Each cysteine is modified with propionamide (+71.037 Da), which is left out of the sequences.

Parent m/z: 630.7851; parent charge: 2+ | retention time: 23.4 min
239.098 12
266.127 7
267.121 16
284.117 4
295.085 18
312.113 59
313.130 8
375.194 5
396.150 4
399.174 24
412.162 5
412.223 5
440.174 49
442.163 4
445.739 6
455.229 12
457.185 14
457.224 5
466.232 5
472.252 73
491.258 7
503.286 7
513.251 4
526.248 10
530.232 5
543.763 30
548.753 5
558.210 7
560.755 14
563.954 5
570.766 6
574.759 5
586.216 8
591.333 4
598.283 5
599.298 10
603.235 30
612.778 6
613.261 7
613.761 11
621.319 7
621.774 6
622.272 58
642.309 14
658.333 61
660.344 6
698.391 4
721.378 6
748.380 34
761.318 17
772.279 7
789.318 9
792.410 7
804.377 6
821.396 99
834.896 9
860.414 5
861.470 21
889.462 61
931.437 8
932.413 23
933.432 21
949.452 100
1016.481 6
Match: CHQYWPAER
Posterior probability: 99%
PTMs: only the fixed ones
Formula: C56H77N17O15S
Monoisotopic mass: 1259.5506 Da
Matched intensity: 59%
Backbone bonds with an ion: 6 of 8
Observed mass: 1259.556 Da
Peaks accounted for: 375.194 y3, 472.252 y4, 658.333 y5, 821.396 y6, 949.452 y7, 543.763 y8++, 312.113 b2, 440.174 b3, 603.235 b4, 789.318 b5, 455.229 y4-NH3, 804.377 y6-NH3, 931.437 y7-H2O, 466.232 y7-H2O++, 586.216 b4-NH3, 772.279 b5-NH3, 284.117 a2, 761.318 a5, 621.774 p-H2O++, 622.272 p-NH3++, 266.127 internal HQ

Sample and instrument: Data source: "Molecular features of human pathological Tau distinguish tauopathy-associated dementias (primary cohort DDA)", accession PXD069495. The specimen is from Homo sapiens. The proteins had been digested by trypsin. Data acquired on timsTOF Pro.